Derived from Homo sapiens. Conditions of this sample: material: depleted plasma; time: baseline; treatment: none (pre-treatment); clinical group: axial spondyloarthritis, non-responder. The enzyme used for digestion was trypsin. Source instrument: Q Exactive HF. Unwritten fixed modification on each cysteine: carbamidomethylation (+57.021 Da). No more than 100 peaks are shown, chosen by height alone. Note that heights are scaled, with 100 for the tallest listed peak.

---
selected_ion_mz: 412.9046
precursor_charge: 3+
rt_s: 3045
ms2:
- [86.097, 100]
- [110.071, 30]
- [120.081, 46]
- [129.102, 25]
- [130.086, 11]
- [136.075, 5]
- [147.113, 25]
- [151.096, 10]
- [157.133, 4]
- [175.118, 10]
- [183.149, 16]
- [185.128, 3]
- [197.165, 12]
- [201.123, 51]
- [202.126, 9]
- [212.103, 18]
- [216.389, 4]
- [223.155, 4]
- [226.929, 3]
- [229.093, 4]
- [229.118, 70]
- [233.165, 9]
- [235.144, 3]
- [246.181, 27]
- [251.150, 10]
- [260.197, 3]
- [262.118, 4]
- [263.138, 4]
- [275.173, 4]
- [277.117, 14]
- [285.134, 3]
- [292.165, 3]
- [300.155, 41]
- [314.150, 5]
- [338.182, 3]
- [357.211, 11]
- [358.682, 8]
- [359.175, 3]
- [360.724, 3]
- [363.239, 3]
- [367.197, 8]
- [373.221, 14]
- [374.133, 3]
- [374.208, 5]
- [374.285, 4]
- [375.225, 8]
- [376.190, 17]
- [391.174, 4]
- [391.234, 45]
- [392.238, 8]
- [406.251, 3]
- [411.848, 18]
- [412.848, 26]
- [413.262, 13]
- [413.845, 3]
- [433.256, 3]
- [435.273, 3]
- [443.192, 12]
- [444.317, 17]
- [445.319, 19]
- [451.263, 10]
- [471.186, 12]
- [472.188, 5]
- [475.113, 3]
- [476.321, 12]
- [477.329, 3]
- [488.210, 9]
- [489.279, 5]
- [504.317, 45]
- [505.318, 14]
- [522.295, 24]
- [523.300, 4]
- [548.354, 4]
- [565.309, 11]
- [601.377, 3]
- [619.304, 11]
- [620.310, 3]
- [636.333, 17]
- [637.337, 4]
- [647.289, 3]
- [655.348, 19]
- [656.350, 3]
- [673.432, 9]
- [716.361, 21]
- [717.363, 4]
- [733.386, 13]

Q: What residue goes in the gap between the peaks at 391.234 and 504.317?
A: A residue mass of 113.084, that of leucine or isoleucine (L/I), matches the observed gap of 113.083.

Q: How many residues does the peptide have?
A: Length: 10 residues.

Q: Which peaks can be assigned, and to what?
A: 86.097 [imm(L/I)], 229.118 [int. EV], 201.123 [int. EV-CO], 120.081 [imm(F)], 504.317 [b4], 391.234 [b3], 246.181 [y2], 147.113 [y1], 129.102 [y1-H2O], 522.295 [y4], 716.361 [y6-NH3], 212.103 [int. PN], 636.333 [y5], 277.117 [int. FE], 373.221 [b3-H2O], 505.318 [b4 M+1], 733.386 [y6], 476.321 [a4], 357.211 [y3-H2O], 619.304 [y5-NH3], 130.086 [y1-NH3], 202.126 [int. EV-CO M+1], 488.210 [int. PNFE], 367.197 [y6 2+], 392.238 [b3 M+1], 358.682 [y6-NH3 2+], 375.225 [y3], 374.208 [b3-NH3], 136.075 [imm(Y)], 717.363 [y6-NH3 M+1], 523.300 [y4 M+1], 637.337 [y5 M+1], 262.118 [int. NF], 263.138 [int. YV], 292.165 [b2], 363.239 [a3], 477.329 [a4 M+1], 235.144 [int. YV-CO], 620.310 [y5-NH3 M+1]

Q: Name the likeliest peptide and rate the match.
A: KYVLPNFEVK [0.99]

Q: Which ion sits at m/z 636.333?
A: For m/z 636.333, the assignment is y5: the last 5 residues (NFEVK), charge 1+.